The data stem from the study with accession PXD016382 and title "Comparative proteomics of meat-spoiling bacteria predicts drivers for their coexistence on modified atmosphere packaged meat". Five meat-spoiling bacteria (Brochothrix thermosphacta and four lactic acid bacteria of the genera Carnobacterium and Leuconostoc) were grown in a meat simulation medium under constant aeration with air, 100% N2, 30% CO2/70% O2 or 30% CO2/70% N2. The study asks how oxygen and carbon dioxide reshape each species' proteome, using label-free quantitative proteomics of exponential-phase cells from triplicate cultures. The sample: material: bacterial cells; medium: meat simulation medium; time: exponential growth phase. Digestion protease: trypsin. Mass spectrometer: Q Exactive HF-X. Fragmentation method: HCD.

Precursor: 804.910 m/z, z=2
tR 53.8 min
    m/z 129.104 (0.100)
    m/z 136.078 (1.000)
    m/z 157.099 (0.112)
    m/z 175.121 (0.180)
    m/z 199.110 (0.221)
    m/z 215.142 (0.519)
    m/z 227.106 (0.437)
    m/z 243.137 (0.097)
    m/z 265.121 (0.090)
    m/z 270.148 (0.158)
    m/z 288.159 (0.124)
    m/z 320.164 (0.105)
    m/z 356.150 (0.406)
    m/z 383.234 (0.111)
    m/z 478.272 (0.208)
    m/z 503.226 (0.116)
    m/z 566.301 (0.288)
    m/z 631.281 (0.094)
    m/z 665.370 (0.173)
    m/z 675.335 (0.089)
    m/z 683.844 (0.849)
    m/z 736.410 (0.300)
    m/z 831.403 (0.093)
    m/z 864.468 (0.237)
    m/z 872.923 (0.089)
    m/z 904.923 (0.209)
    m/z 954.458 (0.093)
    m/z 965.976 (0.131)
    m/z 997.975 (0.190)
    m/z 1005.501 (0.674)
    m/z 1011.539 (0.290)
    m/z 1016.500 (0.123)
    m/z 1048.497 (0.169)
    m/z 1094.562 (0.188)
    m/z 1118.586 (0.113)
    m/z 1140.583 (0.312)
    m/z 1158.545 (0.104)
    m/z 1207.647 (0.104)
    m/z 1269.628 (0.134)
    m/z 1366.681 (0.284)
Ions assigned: 175.121 y1 +R, 566.301 y4 +YLD, 665.370 y5 +V, 736.410 y6 +A, 864.468 y7 +Q, 1011.539 y8 +F, 1140.583 y9 +E, 1269.628 y10 +E, 1366.681 y11 +P, 683.844 y11++, 243.137 b2 +EI, 675.335 y11-NH3++, 215.142 a2, 199.110 int. PE-CO, 227.106 int. PE, 356.150 int. PEE, 631.281 int. PEEFQ, 136.078 imm Y
Rank 1: EIPEEFQAVYLDR
Probability correct: 99%
Modified residues: none | Monoisotopic mass: 1607.7831 Da | Matched intensity: 63% | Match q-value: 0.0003 | Precursor neutral mass: 1607.805 Da